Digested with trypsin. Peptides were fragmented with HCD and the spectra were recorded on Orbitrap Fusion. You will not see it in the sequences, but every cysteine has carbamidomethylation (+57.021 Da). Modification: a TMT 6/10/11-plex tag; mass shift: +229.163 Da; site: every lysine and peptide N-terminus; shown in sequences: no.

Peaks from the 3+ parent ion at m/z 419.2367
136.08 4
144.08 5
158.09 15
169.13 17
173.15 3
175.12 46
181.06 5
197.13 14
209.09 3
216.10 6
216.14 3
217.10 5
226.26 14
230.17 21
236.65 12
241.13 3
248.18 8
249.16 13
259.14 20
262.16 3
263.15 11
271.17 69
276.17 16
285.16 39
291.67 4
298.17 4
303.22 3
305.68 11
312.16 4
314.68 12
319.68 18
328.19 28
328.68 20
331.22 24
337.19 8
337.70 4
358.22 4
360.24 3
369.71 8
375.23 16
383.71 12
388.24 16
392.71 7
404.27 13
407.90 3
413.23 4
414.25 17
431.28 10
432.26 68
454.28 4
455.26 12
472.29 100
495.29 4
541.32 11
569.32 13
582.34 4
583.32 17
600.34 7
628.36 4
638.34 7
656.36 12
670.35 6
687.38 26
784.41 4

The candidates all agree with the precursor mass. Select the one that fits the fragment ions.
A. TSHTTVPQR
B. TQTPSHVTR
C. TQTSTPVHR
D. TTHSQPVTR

TTHSQPVTR, option D. Matched b and y fragment ions: 5 for A, 4 for B, 2 for C and 14 for D.

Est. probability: 99%
Explained peaks: 175.12: y1; 276.17: y2; 375.23: y3; 472.29: y4; 236.65: y4++; 600.34: y5; 687.38: y6; 331.22: b1; 432.26: b2; 569.32: b3; 285.16: b3++; 328.68: b4++; 784.41: b5; 392.71: b5++; 158.09: y1-NH3; 259.14: y2-NH3; 454.28: y4-H2O; 455.26: y4-NH3; 583.32: y5-NH3; 291.67: y5-H2O++; 670.35: y6-NH3; 414.25: b2-H2O; 638.34: b4-H2O; 319.68: b4-H2O++; 383.71: b5-H2O++; 303.22: a1; 404.27: a2; 541.32: a3; 413.23: precursor-H2O+++; 169.13: int(PV-CO); 197.13: int(PV); 216.10: int(SQ); 298.17: int(PVT); 230.17: cleaved tag